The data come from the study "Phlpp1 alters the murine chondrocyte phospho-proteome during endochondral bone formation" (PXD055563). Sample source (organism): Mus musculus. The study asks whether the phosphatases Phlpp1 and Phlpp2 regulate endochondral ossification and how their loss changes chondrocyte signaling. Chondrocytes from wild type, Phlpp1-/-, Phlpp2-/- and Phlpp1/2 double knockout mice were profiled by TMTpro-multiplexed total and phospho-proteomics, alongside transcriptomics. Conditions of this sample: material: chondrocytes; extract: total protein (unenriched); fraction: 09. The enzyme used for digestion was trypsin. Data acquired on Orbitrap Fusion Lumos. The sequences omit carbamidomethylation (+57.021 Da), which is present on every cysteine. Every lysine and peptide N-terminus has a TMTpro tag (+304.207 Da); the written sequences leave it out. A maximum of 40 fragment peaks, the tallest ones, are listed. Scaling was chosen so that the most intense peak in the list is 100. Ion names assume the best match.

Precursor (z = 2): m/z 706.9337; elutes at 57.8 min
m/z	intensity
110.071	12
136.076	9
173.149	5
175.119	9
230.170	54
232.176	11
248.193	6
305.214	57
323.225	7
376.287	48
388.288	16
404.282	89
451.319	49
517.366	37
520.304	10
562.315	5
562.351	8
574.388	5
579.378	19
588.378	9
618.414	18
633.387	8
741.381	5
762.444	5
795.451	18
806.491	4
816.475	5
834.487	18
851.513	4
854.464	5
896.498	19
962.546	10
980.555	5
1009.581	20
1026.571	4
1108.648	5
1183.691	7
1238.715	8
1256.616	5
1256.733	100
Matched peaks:
ion	m/z
tag ion	305.214
a1	376.287
b1	404.282
y1	451.319
b2	517.366
y2-NH3	562.351
y2	579.378
b3	618.414
y4	795.451
a5	806.491
b5-H2O	816.475
b5	834.487
y5	896.498
b6	962.546
y6	1009.581
Call: VLTSEQK
Chance of being right: 99%
Next best: none
Modifications: only the fixed ones
Molecular formula: C50[13C]14H111N11[15N]4O19
Calculated mass: 1411.8532 Da
Explained intensity: 57%
Protein match: Uridine-cytidine kinase 2 (Uck2, Q99PM9)
Protein's organism: Mus musculus
Neutral mass: 1411.853 Da